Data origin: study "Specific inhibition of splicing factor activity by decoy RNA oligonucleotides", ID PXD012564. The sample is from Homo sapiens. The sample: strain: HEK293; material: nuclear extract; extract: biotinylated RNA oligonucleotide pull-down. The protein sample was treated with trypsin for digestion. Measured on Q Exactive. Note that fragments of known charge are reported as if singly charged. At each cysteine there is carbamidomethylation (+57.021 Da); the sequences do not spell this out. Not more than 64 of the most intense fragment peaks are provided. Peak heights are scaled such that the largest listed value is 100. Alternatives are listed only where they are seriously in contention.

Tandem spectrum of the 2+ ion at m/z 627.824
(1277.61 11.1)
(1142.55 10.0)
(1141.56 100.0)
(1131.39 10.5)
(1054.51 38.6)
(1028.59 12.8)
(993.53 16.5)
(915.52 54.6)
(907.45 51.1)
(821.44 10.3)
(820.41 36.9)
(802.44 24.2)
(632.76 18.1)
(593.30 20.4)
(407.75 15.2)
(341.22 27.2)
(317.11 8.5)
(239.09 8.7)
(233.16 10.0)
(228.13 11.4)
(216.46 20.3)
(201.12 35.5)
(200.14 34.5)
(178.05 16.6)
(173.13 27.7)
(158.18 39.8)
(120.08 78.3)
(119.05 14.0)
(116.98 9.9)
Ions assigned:
mz,ion
120.08,F immonium
173.13,a2+
200.14,internal NI-CO
201.12,b2+
228.13,internal NI
341.22,internal NII
593.30,y5+
820.41,y7+
907.45,y8+
1054.51,y9+
1141.56,y10+
Ranked matches:
  ISFSNIISDMK [99%]
PTMs: none | Elemental formula: C55H91N13O18S | Calculated monoisotopic mass: 1253.6326 Da | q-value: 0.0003 | Protein match: Small ribosomal subunit protein mS31 (MRPS31, Q92665) | Location: 199-209 | Species: Homo sapiens | Observed mass: 1253.633 Da | Residues the ladder does not order: N5-I6, I7-K11